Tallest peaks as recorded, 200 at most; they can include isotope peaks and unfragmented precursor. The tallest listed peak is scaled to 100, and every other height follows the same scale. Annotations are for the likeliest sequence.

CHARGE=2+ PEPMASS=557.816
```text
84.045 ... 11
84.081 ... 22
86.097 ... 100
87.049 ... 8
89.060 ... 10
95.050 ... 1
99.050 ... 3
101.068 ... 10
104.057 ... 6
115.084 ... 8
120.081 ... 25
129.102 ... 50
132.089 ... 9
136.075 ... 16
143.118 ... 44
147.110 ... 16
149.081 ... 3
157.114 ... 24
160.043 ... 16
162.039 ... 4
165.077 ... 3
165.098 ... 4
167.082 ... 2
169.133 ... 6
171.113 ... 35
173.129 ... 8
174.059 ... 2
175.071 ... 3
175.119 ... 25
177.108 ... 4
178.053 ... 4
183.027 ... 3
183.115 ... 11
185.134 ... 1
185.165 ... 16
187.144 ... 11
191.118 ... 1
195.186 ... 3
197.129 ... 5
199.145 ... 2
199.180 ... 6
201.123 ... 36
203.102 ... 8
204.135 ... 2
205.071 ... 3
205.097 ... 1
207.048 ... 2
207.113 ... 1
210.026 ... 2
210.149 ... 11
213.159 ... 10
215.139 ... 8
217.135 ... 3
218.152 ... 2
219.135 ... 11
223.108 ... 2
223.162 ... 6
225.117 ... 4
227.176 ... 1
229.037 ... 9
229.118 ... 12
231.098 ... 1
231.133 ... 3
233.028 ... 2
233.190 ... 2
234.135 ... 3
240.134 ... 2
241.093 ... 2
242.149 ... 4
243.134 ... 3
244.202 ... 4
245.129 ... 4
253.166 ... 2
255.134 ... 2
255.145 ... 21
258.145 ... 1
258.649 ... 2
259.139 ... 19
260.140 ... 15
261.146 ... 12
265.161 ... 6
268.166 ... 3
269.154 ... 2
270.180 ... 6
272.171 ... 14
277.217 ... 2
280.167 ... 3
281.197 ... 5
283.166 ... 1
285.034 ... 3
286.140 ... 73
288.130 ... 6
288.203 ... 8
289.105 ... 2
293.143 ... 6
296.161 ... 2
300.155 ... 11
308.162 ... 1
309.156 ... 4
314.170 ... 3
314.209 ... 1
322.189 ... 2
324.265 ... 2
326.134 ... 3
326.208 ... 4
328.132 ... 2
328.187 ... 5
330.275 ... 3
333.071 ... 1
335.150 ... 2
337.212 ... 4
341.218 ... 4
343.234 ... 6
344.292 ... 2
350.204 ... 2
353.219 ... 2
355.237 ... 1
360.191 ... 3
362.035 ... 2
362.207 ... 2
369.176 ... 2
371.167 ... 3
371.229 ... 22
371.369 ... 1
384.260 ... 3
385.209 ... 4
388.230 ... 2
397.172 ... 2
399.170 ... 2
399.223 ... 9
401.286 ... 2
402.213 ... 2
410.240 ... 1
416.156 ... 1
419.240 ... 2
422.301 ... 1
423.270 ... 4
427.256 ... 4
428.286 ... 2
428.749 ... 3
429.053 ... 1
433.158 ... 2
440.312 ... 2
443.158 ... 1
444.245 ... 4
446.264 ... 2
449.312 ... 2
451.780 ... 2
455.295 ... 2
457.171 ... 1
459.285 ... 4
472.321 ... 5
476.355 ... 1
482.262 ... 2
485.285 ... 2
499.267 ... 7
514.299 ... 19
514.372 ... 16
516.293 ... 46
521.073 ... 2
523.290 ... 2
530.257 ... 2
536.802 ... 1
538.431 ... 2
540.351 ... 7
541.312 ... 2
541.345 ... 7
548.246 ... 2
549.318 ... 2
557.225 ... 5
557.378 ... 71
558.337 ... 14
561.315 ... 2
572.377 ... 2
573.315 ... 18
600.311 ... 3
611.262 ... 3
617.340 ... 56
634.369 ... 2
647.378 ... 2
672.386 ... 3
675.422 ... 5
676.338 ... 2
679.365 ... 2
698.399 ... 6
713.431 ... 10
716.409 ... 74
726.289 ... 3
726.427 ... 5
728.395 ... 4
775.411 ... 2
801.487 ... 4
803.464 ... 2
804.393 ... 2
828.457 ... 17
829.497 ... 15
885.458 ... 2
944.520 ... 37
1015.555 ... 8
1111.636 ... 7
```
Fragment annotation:
imm(L/I) 86.097
imm(F) 120.081
a2 143.118
b2 171.113
int(VT-CO) 173.129
y1 175.119
int(IV-CO) 185.165
int(VT) 201.123
int(IV) 213.159
int(PF-CO) 217.135
int(DI) 229.118
int(PF) 245.129
y2-NH3 255.145
a3 258.145
y2 272.171
b3 286.140
int(ADI) 300.155
int(IVT) 314.209
int(DIV) 328.187
a4 371.229
b4 399.223
y3-NH3 402.213
y3 419.240
y4-NH3 499.267
y4 516.293
y5-NH3 600.311
y5 617.340
y6-H2O 698.399
y6 716.409
y7 829.497
y8 944.520
y9 1015.555
Rank 1: VADIVTPFPR
Est. probability: 99%
Mods: none
Elemental formula: C52H83N13O14
Bonds covered: 9 of 9
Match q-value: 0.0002
Source protein: ZFYVE26-like TPR repeats domain-containing protein (LOC112295824, A0A2K1IWX3)
Residues: 524-533
Order not shown by the fragments: none

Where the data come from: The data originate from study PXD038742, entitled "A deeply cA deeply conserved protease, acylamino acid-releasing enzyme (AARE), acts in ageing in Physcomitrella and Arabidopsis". Experimental condition: organism: Physcomitrella patens. The enzyme used for digestion was trypsin. Analysis was carried out on Q Exactive.